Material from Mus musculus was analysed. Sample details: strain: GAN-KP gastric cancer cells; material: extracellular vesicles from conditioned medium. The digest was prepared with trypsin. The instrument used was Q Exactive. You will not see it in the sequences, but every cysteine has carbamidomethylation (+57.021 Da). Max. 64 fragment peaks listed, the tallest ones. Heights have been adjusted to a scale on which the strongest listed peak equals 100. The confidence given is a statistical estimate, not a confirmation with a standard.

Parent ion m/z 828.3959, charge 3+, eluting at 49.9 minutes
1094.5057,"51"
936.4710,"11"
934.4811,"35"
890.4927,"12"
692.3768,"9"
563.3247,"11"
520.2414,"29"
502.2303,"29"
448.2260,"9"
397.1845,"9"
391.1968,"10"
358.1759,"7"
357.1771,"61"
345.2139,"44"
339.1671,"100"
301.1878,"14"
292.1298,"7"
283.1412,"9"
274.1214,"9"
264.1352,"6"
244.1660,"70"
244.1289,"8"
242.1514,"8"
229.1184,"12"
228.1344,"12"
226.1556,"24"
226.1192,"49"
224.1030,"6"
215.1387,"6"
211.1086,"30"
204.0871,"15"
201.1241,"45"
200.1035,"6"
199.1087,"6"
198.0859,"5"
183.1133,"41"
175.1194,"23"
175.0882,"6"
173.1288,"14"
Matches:
  EVQYVSSGPQNSLCGWQAFTPK, 90%
Modified residues: only the fixed ones | Formula: C110H163N29O35S | Calculated mass: 2482.1587 Da | Bonds covered: 8 of 21 | Residues whose order the peaks leave open: E1-V2, V5-L13, G15-Q17, A18-F19, P21-K22
Annotation:
- 244.1660: y2
- 345.2139: y3
- 563.3247: y5
- 934.4811: y8
- 1094.5057: y9
- 229.1184: b2
- 357.1771: b3
- 520.2414: b4
- 226.1556: y2-H2O
- 211.1086: b2-H2O
- 339.1671: b3-H2O
- 502.2303: b4-H2O
- 201.1241: a2
- 199.1087: internal-TP
- 200.1035: internal-QA
- 226.1192: internal-PQ
- 228.1344: internal-VQ
- 264.1352: internal-QY-CO
- 274.1214: internal-LC
- 283.1412: internal-GPQ
- 292.1298: internal-QY
- 391.1968: internal-VQY
- 397.1845: internal-GPQN